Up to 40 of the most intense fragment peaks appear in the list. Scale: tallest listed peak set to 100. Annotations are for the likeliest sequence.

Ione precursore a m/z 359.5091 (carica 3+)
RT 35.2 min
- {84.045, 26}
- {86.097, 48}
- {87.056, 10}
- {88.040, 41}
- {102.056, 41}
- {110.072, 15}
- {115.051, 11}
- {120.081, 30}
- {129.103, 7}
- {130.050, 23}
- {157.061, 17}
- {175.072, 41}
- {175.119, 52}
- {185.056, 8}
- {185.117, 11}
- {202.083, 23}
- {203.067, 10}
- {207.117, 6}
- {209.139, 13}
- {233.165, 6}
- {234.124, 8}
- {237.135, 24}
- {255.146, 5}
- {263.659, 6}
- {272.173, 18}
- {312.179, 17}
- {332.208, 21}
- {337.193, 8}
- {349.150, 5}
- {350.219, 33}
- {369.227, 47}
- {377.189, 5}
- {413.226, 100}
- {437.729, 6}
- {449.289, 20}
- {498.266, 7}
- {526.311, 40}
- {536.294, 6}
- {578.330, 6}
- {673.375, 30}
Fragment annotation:
175.119	y1
312.179	y2
413.226	y3
207.117	y3 2+
526.311	y4
263.659	y4 2+
673.375	y5
337.193	y5 2+
437.729	y7 2+
203.067	b2
255.146	y4-NH3 2+
185.056	b2-H2O
88.040	a1
175.072	a2
202.083	int. SN
349.150	int. SNF
86.097	imm. L/I
87.056	imm. N
110.072	imm. H
120.081	imm. F
Candidate peptides:
1) DSSNFITHR	firm
PTMs: none; Mass error: +0.7 ppm; Intensity explained: 59%; Bonds covered: 6 of 8; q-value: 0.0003; Protein match: Zinc finger and SCAN domain-containing protein 29 (ZSCAN29, Q8IWY8); Location: 717-725; Neutral mass: 1075.505 Da; Residues the ladder does not order: D1-S2, S3-N4
Apparently also in the isolation window: HVIVEEPPR, charge 3, m/z 359.20; its peaks: b2 237.135, y2 272.173, b3 350.219, y3 369.227, b4 449.289, y4 498.266, b5 578.330

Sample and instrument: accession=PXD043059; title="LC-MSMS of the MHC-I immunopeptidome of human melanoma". Source organism: Homo sapiens. Experimental condition: extract: MHC class I immunoprecipitated peptides. A protease was not used on the sample before the peptides were measured. MS instrument: orbitrap.